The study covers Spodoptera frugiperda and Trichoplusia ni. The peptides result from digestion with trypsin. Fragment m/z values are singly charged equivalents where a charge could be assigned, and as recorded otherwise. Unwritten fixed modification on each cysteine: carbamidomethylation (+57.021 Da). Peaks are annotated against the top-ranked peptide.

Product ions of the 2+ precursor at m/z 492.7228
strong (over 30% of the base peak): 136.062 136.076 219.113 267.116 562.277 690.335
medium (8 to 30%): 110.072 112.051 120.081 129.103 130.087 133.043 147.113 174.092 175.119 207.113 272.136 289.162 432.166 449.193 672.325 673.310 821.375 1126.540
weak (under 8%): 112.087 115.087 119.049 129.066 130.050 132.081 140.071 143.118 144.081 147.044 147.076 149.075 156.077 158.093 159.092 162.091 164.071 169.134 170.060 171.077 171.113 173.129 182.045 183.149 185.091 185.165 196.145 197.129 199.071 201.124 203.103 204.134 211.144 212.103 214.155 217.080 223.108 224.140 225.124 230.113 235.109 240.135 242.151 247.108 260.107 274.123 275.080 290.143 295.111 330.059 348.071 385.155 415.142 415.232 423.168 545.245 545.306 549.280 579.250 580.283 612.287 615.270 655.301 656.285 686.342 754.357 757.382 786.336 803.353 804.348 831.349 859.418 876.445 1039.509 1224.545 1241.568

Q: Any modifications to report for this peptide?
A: No modifications to list.

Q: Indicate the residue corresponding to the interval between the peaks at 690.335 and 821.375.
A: Spacing 131.040 -> methionine (M), residue mass 131.040.

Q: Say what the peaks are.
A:
ion	m/z
immonium R-NH3	112.087
immonium C(cam)	133.043
immonium Y	136.076
y(1)-NH3	158.093
y(1)	175.119
internal QL-CO	214.155
internal QL	242.151
internal MQ	260.107
a(2)	267.116
y(2)-NH3	272.136
internal LC	274.123
internal CN	275.080
y(2)	289.162
b(2)	295.111
b(3)	423.168
y(3)-NH3	432.166
y(3)	449.193
y(4)-NH3	545.245
y(4)	562.277
y(5)-NH3	673.310
y(5)	690.335
y(6)-NH3	804.348
y(6)	821.375

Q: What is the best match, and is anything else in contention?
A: YMQLCNR
Reliability: 0.99